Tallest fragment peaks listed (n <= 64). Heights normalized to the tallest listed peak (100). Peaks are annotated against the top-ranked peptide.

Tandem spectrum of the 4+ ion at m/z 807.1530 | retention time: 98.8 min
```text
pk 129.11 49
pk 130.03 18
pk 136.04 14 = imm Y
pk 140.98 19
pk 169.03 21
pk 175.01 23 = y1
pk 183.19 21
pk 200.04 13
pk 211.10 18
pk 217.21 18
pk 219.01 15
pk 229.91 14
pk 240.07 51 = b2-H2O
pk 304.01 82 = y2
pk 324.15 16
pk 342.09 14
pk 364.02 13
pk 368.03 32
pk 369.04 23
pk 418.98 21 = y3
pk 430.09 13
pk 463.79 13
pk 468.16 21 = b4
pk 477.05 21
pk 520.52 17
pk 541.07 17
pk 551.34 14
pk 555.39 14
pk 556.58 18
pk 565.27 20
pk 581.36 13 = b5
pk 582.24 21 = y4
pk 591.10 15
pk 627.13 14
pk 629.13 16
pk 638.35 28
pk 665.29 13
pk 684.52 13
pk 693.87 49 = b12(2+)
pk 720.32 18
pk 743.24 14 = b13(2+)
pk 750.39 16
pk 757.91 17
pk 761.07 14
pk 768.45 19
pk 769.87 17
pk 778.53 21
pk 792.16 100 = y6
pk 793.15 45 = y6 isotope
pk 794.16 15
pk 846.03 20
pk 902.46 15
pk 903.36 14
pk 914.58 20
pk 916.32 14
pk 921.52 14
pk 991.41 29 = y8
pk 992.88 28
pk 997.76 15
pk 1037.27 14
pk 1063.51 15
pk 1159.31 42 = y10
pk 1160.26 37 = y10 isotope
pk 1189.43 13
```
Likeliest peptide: EKPLIQHPIDSQVAM[Oxidation]SEFPAAQPLYDER (0.99)
Intensity explained: 39%
Bond coverage: 11 of 27
Protein: Protein diaphanous homolog 2 (DIAPH2, O60879)
Location: 70-97
Species: Homo sapiens
Observed mass: 3224.583 Da
Order not shown by the fragments: E1-L4, Q6-Q12, A14-F18, P19-A20, A21-Q22, P23-L24

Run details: The analysed material came from Homo sapiens. Recorded for this sample: run type: fraction series; material: subcutaneous adipose tissue; fraction: gel slice 1. Digestion enzyme: trypsin. Mass spectrometer: Orbitrap Fusion Lumos. Fragment masses are of low resolution, good to about 0.5 m/z.